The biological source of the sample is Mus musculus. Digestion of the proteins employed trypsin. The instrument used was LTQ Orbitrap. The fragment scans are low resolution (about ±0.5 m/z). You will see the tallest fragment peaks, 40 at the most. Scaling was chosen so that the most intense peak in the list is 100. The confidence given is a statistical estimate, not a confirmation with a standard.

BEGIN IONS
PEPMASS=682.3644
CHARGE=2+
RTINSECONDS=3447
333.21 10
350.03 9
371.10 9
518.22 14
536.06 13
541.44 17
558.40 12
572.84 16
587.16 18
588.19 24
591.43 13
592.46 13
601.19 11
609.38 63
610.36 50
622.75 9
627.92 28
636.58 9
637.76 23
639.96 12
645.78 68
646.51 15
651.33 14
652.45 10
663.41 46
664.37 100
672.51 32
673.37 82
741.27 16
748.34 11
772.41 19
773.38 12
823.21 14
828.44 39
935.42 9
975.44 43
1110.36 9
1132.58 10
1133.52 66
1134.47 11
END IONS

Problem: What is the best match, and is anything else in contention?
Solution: VMGTFSTVTSTVK[+6.0201]
Probability correct: 0.99

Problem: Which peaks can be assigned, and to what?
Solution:
b4-H2O or y7²⁺ 371.10
b5-H2O 518.22
b5 536.06
y5 541.44
precursor-H2O²⁺ 673.37
y7 741.27
b8 823.21
y8 828.44
y9 975.44
y11 1133.52
y11 iso1 1134.47

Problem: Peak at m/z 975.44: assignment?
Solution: The peak at m/z 975.44 is y9: the last 9 residues (FSTVTSTVK), charge 1+.

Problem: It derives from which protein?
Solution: Signal recognition particle receptor subunit alpha (Srpra, Q9DBG7), residues 372 to 384.

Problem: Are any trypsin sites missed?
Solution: Missed cleavages: none.